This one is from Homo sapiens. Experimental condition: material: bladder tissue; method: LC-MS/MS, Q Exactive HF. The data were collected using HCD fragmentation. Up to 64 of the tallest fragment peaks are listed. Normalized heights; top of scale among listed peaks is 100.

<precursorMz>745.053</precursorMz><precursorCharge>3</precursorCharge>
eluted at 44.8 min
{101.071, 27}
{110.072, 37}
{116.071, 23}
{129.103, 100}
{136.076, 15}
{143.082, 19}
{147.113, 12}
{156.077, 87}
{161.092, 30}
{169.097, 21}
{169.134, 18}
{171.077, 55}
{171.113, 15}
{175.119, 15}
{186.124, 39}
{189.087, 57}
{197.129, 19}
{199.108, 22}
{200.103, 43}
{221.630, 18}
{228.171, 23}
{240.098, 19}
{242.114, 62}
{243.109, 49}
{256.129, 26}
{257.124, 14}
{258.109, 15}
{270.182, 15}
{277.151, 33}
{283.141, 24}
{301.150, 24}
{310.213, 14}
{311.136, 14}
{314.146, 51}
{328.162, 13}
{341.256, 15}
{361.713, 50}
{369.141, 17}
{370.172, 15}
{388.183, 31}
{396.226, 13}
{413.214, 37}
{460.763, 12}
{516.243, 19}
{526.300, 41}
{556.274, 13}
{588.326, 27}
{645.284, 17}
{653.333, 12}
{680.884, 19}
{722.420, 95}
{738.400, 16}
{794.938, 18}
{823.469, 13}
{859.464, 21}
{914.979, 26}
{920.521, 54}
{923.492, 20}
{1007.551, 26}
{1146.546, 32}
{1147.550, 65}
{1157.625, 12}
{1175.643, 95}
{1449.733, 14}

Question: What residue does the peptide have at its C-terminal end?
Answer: Residue: histidine (H).

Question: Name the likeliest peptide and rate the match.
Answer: STAQQELDGKPASPTPVIVASH
Match confidence: 99%

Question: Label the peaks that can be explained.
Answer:
y1 156.077
y2 243.109
y3 314.146
y4 413.214
y5 526.300
y7 722.420
y7++ 361.713
y8 823.469
y9 920.521
y9++ 460.763
y10 1007.551
y12 1175.643
y12++ 588.326
y14++ 680.884
y15++ 738.400
y16++ 794.938
y17++ 859.464
y18++ 923.492
b2 189.087
b4 388.183
b5 516.243
b6 645.284
y12-H2O 1157.625
y18-NH3++ 914.979
b2-H2O 171.077
b3-H2O 242.114
b4-H2O 370.172
a2 161.092
int. PA 169.097
int. PV-CO 169.134
int. VA 171.113
int. GK 186.124
int. PV 197.129
int. PT 199.108
int. AQ 200.103
int. QE-H2O 240.098
int. PAS 256.129
int. QQ 257.124
int. QE 258.109
int. TAQ-H2O 283.141
int. TAQ 301.150
int. PVI 310.213
int. AQQ 328.162
Q immonium 101.071
H immonium 110.072

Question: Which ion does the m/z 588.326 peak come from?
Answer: The ion y12++ gives the peak at m/z 588.326; it corresponds to the last 12 residues (PASPTPVIVASH), charge 2+.